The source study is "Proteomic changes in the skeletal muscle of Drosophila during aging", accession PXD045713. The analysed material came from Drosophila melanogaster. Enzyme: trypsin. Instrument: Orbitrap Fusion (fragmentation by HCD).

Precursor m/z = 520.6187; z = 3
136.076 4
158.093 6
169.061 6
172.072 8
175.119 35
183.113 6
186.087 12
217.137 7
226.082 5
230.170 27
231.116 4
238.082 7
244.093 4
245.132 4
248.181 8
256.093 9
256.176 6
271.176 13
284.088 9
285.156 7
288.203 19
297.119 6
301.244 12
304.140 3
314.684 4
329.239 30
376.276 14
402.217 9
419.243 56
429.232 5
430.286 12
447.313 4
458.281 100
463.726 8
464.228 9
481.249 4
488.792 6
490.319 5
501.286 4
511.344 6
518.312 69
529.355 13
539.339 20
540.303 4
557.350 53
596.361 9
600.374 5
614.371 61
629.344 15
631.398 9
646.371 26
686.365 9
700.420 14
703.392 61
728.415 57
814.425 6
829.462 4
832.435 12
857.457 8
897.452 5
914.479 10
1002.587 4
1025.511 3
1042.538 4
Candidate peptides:
#1 (+229.16)-VEVGNEGQVMLR (99%)
Mods: a TMT 6/10/11-plex tag on the N-terminus | Chemical formula: C63[13C]4H115N18[15N]O21S | Calculated monoisotopic mass: 1558.8340 Da | Explained intensity: 85% | Backbone bonds with an ion: 11 of 11 | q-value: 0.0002 | Precursor neutral mass: 1558.834 Da | Order not fixed by the main ion series: none
Peak identities:
136.076 4 = ?
158.093 6 = y1-NH3
169.061 6 = ?
172.072 8 = int(GN)
175.119 35 = y1
183.113 6 = ?
186.087 12 = int(GQ)
217.137 7 = int(ML-CO)
226.082 5 = int(NE-H2O)
230.170 27 = cleaved tag
231.116 4 = int(VM)
238.082 7 = ?
244.093 4 = int(NE)
245.132 4 = int(ML)
248.181 8 = ?
256.093 9 = ?
256.176 6 = ?
271.176 13 = y2-NH3
284.088 9 = ?
285.156 7 = int(GQV)
288.203 19 = y2
297.119 6 = ?
301.244 12 = a1
304.140 3 = ?
314.684 4 = ?
329.239 30 = b1
376.276 14 = ?
402.217 9 = y3-NH3
419.243 56 = y3
429.232 5 = ?
430.286 12 = a2
447.313 4 = ?
458.281 100 = b2
463.726 8 = ?
464.228 9 = ?
481.249 4 = ?
488.792 6 = ?
490.319 5 = ?
501.286 4 = y4-NH3
511.344 6 = ?
518.312 69 = y4
529.355 13 = a3
539.339 20 = b3-H2O
540.303 4 = ?
557.350 53 = b3
596.361 9 = b4-H2O
600.374 5 = ?
614.371 61 = b4
629.344 15 = y5-NH3
631.398 9 = ?
646.371 26 = y5
686.365 9 = y6-NH3
700.420 14 = a5
703.392 61 = y6
728.415 57 = b5
814.425 6 = y7-H2O
829.462 4 = a6
832.435 12 = y7
857.457 8 = b6
897.452 5 = b7-NH3
914.479 10 = b7
1002.587 4 = ?
1025.511 3 = b8-NH3
1042.538 4 = b8